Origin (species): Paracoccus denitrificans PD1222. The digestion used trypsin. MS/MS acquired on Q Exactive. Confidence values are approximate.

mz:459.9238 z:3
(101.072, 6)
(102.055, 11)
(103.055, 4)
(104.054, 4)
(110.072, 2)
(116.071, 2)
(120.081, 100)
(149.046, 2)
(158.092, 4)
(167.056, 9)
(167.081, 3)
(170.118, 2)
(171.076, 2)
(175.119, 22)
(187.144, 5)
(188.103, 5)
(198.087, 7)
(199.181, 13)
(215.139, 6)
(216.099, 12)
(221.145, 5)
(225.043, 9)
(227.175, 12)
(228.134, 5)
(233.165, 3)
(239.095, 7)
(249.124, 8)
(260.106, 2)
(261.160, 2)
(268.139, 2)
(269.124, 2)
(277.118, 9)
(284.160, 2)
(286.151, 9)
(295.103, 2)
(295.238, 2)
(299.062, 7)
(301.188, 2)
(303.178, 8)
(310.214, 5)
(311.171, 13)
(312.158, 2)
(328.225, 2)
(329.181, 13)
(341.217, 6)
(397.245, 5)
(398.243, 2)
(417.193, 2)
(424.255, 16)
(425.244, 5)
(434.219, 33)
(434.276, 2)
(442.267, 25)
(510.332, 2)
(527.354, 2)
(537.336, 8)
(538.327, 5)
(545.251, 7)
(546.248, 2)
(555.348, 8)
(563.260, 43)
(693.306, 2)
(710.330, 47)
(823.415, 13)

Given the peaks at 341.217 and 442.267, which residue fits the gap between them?
Observed difference: 101.050. Matching residue: threonine (T). Residue mass: 101.048.

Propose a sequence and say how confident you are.
ILNTLLFEMQR (0.99)

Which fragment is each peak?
{"y1": 175.12, "y2": 303.18, "y3": 434.22, "y4": 563.26, "y5": 710.33, "y6": 823.42, "b2": 227.18, "b3": 341.22, "b4": 442.27, "b5": 555.35, "y1-NH3": 158.09, "y2-NH3": 286.15, "y3-NH3": 417.19, "y4-H2O": 545.25, "y5-NH3": 693.31, "b4-H2O": 424.26, "b4-NH3": 425.24, "b5-H2O": 537.34, "b5-NH3": 538.33, "a2": 199.18, "a5": 527.35, "internal TL-CO": 187.14, "internal NT-CO": 188.10, "internal NT-H2O": 198.09, "internal TL": 215.14, "internal NT": 216.10, "internal LN": 228.13, "internal LF-CO": 233.17, "internal FE-CO": 249.12, "internal MQ": 260.11, "internal LF": 261.16, "internal FE": 277.12, "internal TLL-H2O": 310.21, "internal LNT-H2O": 311.17, "internal TLL": 328.23, "internal LNT": 329.18, "imm Q": 101.07, "imm E": 102.06, "imm M": 104.05, "imm F": 120.08}

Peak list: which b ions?
b2, b3, b4 and b5.

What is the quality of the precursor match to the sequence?
The error is +0.7 ppm relative to the theoretical m/z of 459.9235.

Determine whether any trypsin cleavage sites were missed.
There are none.